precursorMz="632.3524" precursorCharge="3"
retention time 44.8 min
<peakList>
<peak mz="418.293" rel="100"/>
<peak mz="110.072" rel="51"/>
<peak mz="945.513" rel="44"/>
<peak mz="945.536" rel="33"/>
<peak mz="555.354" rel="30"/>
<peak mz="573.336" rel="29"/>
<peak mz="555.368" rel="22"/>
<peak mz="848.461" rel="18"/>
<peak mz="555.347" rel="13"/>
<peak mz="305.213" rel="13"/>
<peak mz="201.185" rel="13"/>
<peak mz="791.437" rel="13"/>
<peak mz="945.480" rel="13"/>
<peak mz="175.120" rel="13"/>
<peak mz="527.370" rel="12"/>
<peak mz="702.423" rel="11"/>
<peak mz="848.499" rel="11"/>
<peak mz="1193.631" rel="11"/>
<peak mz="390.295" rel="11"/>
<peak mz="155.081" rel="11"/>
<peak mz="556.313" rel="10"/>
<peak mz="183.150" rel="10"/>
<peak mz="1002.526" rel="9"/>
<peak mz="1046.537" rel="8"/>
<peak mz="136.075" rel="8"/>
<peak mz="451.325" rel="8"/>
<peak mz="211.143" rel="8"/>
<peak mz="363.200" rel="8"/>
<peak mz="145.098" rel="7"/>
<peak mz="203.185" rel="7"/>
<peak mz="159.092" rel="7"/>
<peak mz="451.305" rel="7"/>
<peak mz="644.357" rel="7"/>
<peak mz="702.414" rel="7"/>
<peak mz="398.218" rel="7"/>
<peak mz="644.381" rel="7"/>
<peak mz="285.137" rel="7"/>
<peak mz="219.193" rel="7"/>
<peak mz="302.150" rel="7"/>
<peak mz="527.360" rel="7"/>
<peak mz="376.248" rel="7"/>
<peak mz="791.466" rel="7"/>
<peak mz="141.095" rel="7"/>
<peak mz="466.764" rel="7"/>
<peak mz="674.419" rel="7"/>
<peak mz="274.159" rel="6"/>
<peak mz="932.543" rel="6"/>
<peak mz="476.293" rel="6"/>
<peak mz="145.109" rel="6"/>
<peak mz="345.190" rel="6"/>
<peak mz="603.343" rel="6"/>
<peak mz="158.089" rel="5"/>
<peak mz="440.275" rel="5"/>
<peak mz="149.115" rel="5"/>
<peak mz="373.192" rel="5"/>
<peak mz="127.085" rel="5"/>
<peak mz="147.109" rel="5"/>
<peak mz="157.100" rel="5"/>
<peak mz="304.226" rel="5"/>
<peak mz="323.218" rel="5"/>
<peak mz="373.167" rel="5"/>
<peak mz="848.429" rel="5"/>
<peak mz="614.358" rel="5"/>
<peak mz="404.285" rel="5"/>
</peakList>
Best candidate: [+304.2054]-LHFFTPGFAPLTSR
Confidence: very high
Modified residues: an iTRAQ 8-plex tag on the N-terminus
Calculated monoisotopic mass: 1894.0408 Da
Share of listed intensity explained: 57%
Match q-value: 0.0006
Order not shown by the fragments: F4-T5, P10-L11, T12-S13
Assignments: H immonium 110.072 | internal-PG-CO 127.085 | internal-PG 155.081 | y1 175.120 | internal-PL-CO 183.150 | internal-PL 211.143 | internal-PGF 302.150 | cleaved tag 305.213 | y3-H2O 345.190 | y3 363.200 | a1 390.295 | b1 418.293 | b5-H2O(2+) 466.764 | a2 527.360 | b2 555.354 | y5-NH3 556.313 | y5 573.336 | y6 644.381 | a3 674.419 | b3 702.423 | y7 791.437 | y8 848.461 | y9 945.513 | y11 1193.631

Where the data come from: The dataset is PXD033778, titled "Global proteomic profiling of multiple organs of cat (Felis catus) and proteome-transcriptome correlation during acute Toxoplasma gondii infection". Sample source (organism): Felis catus. Experimental condition: time: 7 days post-infection. Proteolytic enzyme: trypsin. Instrument: TripleTOF 5600.